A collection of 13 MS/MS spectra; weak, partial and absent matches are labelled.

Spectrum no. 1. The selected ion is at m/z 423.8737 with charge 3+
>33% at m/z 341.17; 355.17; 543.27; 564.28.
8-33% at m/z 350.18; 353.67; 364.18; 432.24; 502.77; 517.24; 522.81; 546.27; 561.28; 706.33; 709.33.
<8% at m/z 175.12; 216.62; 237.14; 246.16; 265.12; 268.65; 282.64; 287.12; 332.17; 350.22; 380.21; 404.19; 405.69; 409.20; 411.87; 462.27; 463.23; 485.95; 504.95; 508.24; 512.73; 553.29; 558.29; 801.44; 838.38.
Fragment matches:
* 175.12 = y1
* 246.16 = y2
* 432.24 = y3
* 216.62 = y3++
* 543.27 = y4
* 706.33 = y5
* 353.67 = y5++
* 404.19 = y6++
* 517.24 = y8++
* 237.14 = b2
* 463.23 = b4
* 564.28 = b5
* 282.64 = b5++
* 364.18 = b6++
* 838.38 = b7
* 512.73 = b8++
* 508.24 = y8-H2O++
* 546.27 = b5-H2O
* 709.33 = b6-H2O
* 355.17 = b6-H2O++
* 265.12 = int(TY)
Match: VHPETYE(-h2o)WAR
Match probability: 80%
Measured neutral mass: 1268.599 Da

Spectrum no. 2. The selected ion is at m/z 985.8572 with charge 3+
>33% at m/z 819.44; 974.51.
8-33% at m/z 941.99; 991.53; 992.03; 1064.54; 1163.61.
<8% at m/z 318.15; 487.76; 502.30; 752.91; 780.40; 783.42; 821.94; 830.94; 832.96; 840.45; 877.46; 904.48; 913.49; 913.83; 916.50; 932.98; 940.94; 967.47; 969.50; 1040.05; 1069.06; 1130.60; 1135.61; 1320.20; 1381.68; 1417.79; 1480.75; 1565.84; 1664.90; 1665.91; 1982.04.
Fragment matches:
* 780.40 = y7
* 877.46 = y8
* 974.51 = y9
* 487.76 = y9++
* 1130.60 = y11
* 1069.06 = y21++
* 318.15 = b3
* 819.44 = b8
* 916.50 = b9
* 1417.79 = b14
* 1982.04 = b20
* 502.30 = int(PPPPI)
Match: M(ox)GLPPPPIPPPPPLSSSFGVPPPPPGIHY
Match probability: 90%
Elemental formula: C143H211N31O35S
Calculated mass: 2954.5405 Da
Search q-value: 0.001
Measured neutral mass: 2954.550 Da
Cleavage: one end was not made by the enzyme

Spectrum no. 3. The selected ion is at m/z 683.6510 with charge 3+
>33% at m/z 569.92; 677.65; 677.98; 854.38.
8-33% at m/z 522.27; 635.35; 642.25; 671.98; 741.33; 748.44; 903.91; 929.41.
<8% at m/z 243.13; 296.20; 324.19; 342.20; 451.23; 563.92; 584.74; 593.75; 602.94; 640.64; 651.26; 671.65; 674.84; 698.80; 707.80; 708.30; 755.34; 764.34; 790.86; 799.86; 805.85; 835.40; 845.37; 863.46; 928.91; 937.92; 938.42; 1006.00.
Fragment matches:
* 451.23 = y3
* 522.27 = y4
* 635.35 = y5
* 748.44 = y6
* 863.46 = y7
* 805.85 = y13++
* 854.38 = y14++
* 569.92 = y14+++
* 903.91 = y15++
* 602.94 = y15+++
* 640.64 = y16+++
* 243.13 = b2
* 342.20 = b3
* 845.37 = y14-H2O++
* 324.19 = b3-H2O
* 677.65 = p-H2O+++
* 677.98 = p-NH3+++
Match: ELVPESQAYMDLLAFER, carrying a calcium ion in place of two protons (+37.947 Da) at an undetermined site
Match probability: 90%
Measured neutral mass: 2047.931 Da

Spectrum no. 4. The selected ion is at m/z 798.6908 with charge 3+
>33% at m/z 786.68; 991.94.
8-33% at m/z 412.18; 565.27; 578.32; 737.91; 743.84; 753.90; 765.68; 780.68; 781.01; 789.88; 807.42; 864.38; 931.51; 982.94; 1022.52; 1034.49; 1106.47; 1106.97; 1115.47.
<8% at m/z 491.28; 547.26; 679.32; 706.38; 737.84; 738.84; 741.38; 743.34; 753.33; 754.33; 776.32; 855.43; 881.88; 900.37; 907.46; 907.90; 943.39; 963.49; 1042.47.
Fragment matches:
* 491.28 = y5
* 578.32 = y6
* 706.38 = y7
* 807.42 = y8
* 1022.52 = y10
* 743.34 = y15++
* 864.38 = y18++
* 907.90 = y19++
* 991.94 = y21++
* 1042.47 = y22++
* 765.68 = y24+++
* 412.18 = b4
* 982.94 = y21-H2O++
* 743.84 = y15++ isotope
Match: (fo)-APNTPASGANGDGSM(ox)SQTQSGSTVK
Match probability: 35%
Measured neutral mass: 2393.051 Da

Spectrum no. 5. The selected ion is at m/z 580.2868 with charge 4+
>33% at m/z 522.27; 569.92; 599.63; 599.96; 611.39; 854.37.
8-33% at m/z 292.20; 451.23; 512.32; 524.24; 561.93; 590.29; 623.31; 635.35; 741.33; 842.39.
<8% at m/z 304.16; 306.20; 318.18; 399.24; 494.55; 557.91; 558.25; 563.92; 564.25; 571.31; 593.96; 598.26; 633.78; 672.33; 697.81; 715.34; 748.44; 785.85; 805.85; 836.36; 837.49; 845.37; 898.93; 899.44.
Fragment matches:
* 304.16 = y2
* 451.23 = y3
* 522.27 = y4
* 635.35 = y5
* 318.18 = y5++
* 748.44 = y6
* 598.26 = y9++
* 633.78 = y10++
* 697.81 = y11++
* 741.33 = y12++
* 805.85 = y13++
* 854.37 = y14++
* 399.24 = b3
* 512.32 = b4
* 611.39 = b5
* 306.20 = b5++
* 837.49 = b7
* 785.85 = b13++
* 842.39 = b14++
* 898.93 = b15++
* 845.37 = y14-H2O++
* 899.44 = b15++ isotope
Match: IRELVPESQAYMDLLAFER, carrying a calcium ion in place of two protons (+37.947 Da) at an undetermined site
Match probability: 90%
Measured neutral mass: 2317.118 Da

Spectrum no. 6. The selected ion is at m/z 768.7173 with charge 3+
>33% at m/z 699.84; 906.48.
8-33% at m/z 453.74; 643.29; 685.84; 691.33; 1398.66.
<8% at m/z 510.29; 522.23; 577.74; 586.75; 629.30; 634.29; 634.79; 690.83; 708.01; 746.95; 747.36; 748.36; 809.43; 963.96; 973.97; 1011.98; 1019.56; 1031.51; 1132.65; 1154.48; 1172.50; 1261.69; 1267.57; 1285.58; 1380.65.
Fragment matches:
* 809.43 = y7
* 906.48 = y8
* 453.74 = y8++
* 1019.56 = y9
* 510.29 = y9++
* 1132.65 = y10
* 1261.69 = y11
* 1031.51 = y17++
* 1172.50 = b9
* 1285.58 = b10
* 1398.66 = b11
* 1154.48 = b9-H2O
* 1267.57 = b10-H2O
* 1380.65 = b11-H2O
Match: ELFQEM(ox)NIELIPPYMIASK and a sodium ion in place of a proton (+21.982 Da), position not fixed by the fragments
Match probability: 40%
Measured neutral mass: 2303.130 Da

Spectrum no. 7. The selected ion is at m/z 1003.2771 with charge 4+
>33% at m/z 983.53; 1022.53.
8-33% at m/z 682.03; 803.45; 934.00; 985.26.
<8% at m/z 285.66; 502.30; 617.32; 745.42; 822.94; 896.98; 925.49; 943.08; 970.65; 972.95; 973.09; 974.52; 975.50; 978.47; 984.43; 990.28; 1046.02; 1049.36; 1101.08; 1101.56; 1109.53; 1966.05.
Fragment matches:
* 617.32 = y16+++
* 1022.53 = y18++
* 682.03 = y18+++
* 803.45 = b8
* 1966.05 = b20
* 502.30 = int(PPPPI)
Match: MGLPPPPIPPPPPLSSSFGVPPPPPGIHYQHLM(ox)PPPPR via the M+1 peak
Match probability: 40%
Also possible: MGLPPPPIPPPPPLSSSFGVPPPPP(ox)GIHYQHLMPPPPR via the M+1 peak, probability 10%
Too few site-determining ions to place the modification firmly.
Measured neutral mass: 4009.079 Da (M+1 peak)

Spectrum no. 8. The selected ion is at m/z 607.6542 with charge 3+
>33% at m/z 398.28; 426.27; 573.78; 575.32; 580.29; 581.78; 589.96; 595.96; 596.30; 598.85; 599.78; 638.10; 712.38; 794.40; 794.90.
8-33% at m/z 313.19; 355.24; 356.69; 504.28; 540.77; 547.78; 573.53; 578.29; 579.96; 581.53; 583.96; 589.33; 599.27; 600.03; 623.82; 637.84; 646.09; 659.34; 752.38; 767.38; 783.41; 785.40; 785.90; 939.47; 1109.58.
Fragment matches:
* 504.28 = y4
* 575.32 = y5
* 712.38 = y6
* 356.69 = y6++
* 783.41 = y7
* 939.47 = b8
* 1109.58 = b10
* 623.82 = b11++
* 659.34 = b12++
Match: RGLQSYYAVAHAVTER
Match probability: 90%
Elemental formula: C80H125N25O24
Calculated mass: 1819.9329 Da
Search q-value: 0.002
Measured neutral mass: 1819.941 Da
Cleavage: one end was not made by the enzyme

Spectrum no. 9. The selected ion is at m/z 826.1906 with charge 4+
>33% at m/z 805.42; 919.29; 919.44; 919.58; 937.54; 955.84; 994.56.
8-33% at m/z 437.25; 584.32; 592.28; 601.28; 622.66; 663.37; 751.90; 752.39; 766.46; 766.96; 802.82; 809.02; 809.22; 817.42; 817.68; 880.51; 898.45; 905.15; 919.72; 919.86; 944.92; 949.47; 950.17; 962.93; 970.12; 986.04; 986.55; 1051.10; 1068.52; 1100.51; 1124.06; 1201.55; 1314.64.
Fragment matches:
* 805.42 = y8
* 766.46 = y14++
* 880.51 = y16++
* 937.54 = y17++
* 994.56 = y18++
* 663.37 = y18+++
* 1051.10 = y19++
* 955.84 = y26+++
* 437.25 = b4
* 898.45 = b8
* 1100.51 = b10
* 1201.55 = b11
* 601.28 = b11++
* 1314.64 = b12
* 986.04 = y18-NH3++
* 592.28 = b11-H2O++
* 766.96 = y14++ isotope
* 986.55 = y18-NH3++ isotope
Match: SIVHPSYNSN(deam)TLNNDIMLIKLKSAASLNSR
Match probability: 70%
Also possible: SIVHPSYN(deam)SNTLNNDIMLIKLKSAASLNSR, probability 15%
Too few site-determining ions to place the modification firmly.
Measured neutral mass: 3300.733 Da

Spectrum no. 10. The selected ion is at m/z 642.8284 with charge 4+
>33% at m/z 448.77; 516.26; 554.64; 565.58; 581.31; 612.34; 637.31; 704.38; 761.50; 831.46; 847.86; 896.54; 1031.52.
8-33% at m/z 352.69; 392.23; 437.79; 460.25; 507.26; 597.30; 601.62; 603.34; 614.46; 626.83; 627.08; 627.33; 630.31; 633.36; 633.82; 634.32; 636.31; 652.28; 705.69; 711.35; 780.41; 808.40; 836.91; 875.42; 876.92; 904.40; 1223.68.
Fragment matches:
* 614.46 = y5
* 761.50 = y6
* 437.79 = y7++
* 711.35 = y18+++
* 847.86 = b15++
* 904.40 = b16++
* 626.83 = p-CH4SO++++
* 627.08 = p-CH4SO++++ isotope
* 627.33 = p-CH4SO++++ 2nd isotope
Match: SIVHPSYNSNTLNNDIM(ox)LIKLK, carrying a calcium ion in place of two protons (+37.947 Da) at an undetermined site
Match probability: 40%
Measured neutral mass: 2567.284 Da

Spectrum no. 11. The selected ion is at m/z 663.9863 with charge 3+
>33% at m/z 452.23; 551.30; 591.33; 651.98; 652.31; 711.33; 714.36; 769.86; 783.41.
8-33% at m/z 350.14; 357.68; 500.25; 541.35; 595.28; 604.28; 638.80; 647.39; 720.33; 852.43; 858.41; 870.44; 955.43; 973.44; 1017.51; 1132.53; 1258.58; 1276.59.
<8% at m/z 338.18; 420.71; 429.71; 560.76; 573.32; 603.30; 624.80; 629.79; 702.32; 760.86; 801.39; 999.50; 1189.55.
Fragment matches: no ion series assigned
Match: no reliable match
Measured neutral mass: 1988.937 Da

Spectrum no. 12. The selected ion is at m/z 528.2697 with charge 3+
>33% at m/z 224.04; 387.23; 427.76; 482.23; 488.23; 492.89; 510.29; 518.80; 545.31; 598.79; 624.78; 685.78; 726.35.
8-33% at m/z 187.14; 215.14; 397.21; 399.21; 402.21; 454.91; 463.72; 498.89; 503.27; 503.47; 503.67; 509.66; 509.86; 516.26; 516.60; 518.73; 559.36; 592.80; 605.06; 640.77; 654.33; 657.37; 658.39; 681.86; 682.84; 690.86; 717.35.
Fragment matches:
* 387.23 = y4
* 657.37 = y6
* 592.80 = y11++
* 690.86 = y13++
* 399.21 = b4
* 598.79 = b11++
* 682.84 = b13++
* 726.35 = b14++
* 681.86 = y13-H2O++
* 717.35 = b14-H2O++
Match: MAPVPLDDSNRPASL
Match probability: 65%
Measured neutral mass: 1581.787 Da

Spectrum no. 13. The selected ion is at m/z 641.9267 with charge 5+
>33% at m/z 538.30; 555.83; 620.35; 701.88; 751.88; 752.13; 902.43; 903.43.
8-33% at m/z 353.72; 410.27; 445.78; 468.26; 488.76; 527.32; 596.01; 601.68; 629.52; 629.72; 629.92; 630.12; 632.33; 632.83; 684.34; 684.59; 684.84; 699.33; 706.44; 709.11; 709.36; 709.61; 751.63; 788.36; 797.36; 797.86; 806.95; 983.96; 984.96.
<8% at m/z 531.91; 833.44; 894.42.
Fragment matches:
* 706.44 = y6
* 353.72 = y6++
* 410.27 = y7++
* 445.78 = y8++
* 527.32 = y9++
* 555.83 = y10++
* 620.35 = y11++
* 701.88 = y12++
* 468.26 = y12+++
* 806.95 = y14++
* 538.30 = y14+++
* 797.36 = b16++
* 902.43 = b18++
* 983.96 = b19++
* 788.36 = b16-H2O++
* 797.86 = b16++ isotope
Match: TTGIVMDSGDGVTHTVPIYEGYALPHAILR with a sodium ion in place of a proton (+21.982 Da) (unlocalised)
Match probability: 40%
Measured neutral mass: 3204.597 Da

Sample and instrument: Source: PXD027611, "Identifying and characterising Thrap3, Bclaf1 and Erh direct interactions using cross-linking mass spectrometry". The sample analysed here came from Mus musculus. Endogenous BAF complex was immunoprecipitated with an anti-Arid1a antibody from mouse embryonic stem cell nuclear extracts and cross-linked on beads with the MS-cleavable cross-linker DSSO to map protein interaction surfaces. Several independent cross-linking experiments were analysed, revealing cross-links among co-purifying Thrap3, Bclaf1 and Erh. Nuclear extract anti-ARID1A IP on Protein G Dynabeads, on-bead DSSO cross-linking, Tris quench, LysC/trypsin digestion, high-pH reversed-phase fractionation (8 fractions), nanoLC C18 Orbitrap Lumos, CID-MS2/MS3 targeted on DSSO mass difference. The sample: strain: mouse embryonic stem cells; material: nuclear extract; treatment: DSSO cross-linking; extract: anti-ARID1A immunoprecipitation, high-pH reversed-phase fractionated. The sample was digested using trypsin. Fragment spectra were generated by CID and measured on Orbitrap Fusion Lumos.